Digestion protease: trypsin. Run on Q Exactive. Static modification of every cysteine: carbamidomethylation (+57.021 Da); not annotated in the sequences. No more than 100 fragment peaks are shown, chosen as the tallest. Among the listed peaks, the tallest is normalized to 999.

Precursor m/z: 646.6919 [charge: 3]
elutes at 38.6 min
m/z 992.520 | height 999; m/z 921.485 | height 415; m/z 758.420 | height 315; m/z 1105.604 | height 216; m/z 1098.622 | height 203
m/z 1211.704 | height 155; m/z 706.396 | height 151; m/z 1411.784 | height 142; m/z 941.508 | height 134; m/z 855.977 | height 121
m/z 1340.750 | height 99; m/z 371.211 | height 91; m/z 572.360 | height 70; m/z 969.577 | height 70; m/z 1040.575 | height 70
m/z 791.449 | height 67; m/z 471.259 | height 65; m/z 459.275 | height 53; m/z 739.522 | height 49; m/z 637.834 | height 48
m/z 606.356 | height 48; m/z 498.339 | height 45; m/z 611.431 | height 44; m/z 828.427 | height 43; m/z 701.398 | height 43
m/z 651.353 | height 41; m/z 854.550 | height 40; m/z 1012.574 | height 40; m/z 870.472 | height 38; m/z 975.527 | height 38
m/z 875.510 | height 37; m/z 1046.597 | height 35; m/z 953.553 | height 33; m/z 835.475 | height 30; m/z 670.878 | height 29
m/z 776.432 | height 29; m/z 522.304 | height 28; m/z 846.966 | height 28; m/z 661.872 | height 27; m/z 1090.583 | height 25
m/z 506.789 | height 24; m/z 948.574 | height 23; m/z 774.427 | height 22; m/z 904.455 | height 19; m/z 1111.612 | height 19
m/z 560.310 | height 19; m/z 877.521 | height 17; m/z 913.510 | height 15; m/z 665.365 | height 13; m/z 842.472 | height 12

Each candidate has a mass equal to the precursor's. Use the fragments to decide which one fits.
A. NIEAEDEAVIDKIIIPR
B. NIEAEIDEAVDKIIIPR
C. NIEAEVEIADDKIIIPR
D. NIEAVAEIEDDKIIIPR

It is D, NIEAVAEIEDDKIIIPR. Matched ions (b and y): 6 for A, 6 for B, 7 for C and 14 for D.

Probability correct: 99%
Ions assigned:
m/z 1098.622: y9
m/z 1211.704: y10
m/z 706.396: y12++
m/z 1411.784: y12
m/z 855.977: y15++
m/z 1340.750: y11
m/z 969.577: y8
m/z 791.449: y14++
m/z 739.522: y6
m/z 606.356: y10++
m/z 498.339: y4
m/z 611.431: y5
m/z 854.550: y7
m/z 670.878: y11++
m/z 846.966: y15-H2O++
m/z 661.872: y11-H2O++
Looks chimeric with: WLAYGEIINGR, charge 2, m/z 646.35; its peaks: b3 371.211, y6 701.398, y7 758.420, y8 921.485, y9 992.520, y10 1105.604